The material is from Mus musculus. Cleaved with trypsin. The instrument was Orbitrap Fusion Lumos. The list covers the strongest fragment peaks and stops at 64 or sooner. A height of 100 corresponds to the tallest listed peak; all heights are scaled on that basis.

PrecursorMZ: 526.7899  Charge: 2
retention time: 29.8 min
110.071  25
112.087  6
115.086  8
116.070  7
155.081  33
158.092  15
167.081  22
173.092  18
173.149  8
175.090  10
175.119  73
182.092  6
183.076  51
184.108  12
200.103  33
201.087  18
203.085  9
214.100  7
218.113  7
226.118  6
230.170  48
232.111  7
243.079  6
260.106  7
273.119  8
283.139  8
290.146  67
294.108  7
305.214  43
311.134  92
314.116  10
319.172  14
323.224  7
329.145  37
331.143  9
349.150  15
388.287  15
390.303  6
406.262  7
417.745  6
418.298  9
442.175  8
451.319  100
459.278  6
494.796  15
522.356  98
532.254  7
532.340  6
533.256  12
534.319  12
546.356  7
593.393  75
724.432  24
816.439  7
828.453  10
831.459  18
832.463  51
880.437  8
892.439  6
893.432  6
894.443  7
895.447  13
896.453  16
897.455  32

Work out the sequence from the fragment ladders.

The precursor's neutral mass is 1051.565 Da, given m/z 526.7899 and charge 2+.

y series, reading in from the C-terminus, initial value water plus a proton (19.018):
y1 451.319: +432.301 = K(+304.21)
y2 522.356: +71.037 = A
y3 593.393: +71.037 = A
y4 724.432: +131.039 = M
Spacing between the final y ion and MH+: 328.14 = unidentified residues

The b ladder begins at 1.007 (a proton) and is read from the N-terminus:
b2 201.087: +200.080 = a gap that could be A + E
b3 329.145: +128.058 = Q

These steps get as far as [200.080]QMAAK(tmtpro), leaving the gaps open.

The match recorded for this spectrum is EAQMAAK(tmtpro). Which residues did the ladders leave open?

200.080 = EA (calculated 200.080)
Calculated mass 1051.566 Da; observed 1051.565 Da.

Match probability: 98%
Peak assignments: 173.092 a2 | 183.076 b2-H2O | 201.087 b2 | 305.214 whole tag | 311.134 b3-H2O | 329.145 b3 | 331.143 AQM internal | 442.175 b4-H2O | 451.319 y1 | 522.356 y2 | 593.393 y3 | 724.432 y4